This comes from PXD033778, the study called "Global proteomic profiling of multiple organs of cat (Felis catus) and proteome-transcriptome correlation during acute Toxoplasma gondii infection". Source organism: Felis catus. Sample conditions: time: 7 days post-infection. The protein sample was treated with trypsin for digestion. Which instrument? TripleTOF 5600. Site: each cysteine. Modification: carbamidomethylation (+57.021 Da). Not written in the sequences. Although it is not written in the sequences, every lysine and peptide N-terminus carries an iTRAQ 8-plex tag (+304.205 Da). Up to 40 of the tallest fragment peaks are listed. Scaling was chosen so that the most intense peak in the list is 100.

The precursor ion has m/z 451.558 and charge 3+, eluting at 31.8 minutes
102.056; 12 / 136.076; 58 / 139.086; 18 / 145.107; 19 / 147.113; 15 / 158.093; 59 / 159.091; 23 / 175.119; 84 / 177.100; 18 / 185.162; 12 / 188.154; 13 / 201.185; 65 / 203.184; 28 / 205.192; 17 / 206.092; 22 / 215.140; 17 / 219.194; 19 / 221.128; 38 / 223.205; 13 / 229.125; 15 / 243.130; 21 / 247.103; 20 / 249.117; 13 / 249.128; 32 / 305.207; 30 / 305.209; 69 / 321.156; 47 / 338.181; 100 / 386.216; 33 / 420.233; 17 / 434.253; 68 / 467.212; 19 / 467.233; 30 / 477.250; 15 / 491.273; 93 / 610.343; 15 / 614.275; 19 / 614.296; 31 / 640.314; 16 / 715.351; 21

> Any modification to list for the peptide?
None.

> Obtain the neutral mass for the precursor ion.
Take the m/z, subtract 1.00728, multiply what remains by 3, and you get 1351.652 Da.

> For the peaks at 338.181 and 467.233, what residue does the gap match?
The two peaks differ by 129.052; this matches glutamate (E), residue mass 129.043.

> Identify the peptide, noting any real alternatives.
EGFTFEYR, probability 99%

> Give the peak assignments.
338.181 y2, 491.273 b2, 175.119 y1, 434.253 b1, 158.093 y1-17, 136.076 Y immonium, 321.156 y2-17, 614.296 y4, 467.233 y3, 715.351 y5, 610.343 a3, 102.056 E immonium